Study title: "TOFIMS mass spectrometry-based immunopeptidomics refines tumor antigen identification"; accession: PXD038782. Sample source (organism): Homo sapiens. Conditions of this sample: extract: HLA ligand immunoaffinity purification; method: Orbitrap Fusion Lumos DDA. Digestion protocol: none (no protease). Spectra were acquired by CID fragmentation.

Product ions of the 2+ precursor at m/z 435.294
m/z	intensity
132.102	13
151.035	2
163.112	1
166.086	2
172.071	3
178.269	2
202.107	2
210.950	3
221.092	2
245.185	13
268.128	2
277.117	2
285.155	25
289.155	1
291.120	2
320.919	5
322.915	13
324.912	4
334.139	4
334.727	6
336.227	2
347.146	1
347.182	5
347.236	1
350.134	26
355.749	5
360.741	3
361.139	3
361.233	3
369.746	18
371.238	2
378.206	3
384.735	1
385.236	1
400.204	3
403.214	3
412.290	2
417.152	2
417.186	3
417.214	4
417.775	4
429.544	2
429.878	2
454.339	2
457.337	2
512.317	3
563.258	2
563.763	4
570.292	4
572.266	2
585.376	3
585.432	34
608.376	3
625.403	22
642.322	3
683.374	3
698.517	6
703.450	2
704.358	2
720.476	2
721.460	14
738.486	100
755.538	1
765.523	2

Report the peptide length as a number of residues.
The peptide has 8 residues.

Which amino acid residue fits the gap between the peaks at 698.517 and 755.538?
The spacing comes out at 57.021. That corresponds to glycine (G), residue mass 57.021.

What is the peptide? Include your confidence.
NGIKVLLI
Posterior probability: 99%

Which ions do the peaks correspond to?
738.49 (b7), 585.43 (y5), 285.16 (b3), 625.40 (b6), 369.75 (b7²⁺), 721.46 (b7-NH3), 245.19 (y2), 132.10 (y1), 698.52 (y6), 608.38 (b6-NH3), 360.74 (b7-H2O²⁺), 512.32 (b5), 361.23 (b7-NH3²⁺), 172.07 (b2), 720.48 (b7-H2O), 268.13 (b3-NH3), 454.34 (internal IKVL), 457.34 (y4), 755.54 (y7)

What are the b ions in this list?
b2, b3, b5, b6 and b7.

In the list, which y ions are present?
y1, y2, y4, y5, y6 and y7.

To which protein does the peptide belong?
Insulin-degrading enzyme (IDE, P14735), residues 71 to 78.